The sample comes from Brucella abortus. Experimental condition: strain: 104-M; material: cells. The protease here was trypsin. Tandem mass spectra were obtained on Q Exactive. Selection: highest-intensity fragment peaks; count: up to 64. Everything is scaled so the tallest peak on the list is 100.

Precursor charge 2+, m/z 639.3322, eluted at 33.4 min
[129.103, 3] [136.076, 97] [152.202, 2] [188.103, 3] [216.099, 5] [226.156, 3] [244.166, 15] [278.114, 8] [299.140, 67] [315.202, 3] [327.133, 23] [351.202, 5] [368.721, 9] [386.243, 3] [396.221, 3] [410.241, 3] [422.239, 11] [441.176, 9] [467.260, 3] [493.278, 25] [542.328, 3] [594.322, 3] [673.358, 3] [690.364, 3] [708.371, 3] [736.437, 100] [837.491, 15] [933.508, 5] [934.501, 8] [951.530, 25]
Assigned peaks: y2 244.166; y3 315.202; y4 386.243; y6 542.328; y8 736.437; y8++ 368.721; y9 837.491; y10 951.530; b2 327.133; b3 441.176; y1-H2O 129.103; y2-H2O 226.156; y9-H2O++ 410.241; y10-H2O 933.508; y10-NH3 934.501; y10-H2O++ 467.260; a2 299.140; int NT-CO 188.103; int NT 216.099; int YN 278.114; int PPGV 351.202; int PGVAA 396.221; int PPGVA 422.239; int PPGVAA 493.278; Y immonium 136.076
Assignment: YYNTPPGVAAPK - 0.99
Calculated mass: 1276.6452 Da
Mass error: +3.6 ppm
Share of listed intensity explained: 97%
From protein: Hypothetical amino-acid ABC transporter, periplasmic binding protein protein (BruAb1_0874, Q57DP4)
Taxon: Brucella abortus
Stretches of unproven order: G7-V8, P11-K12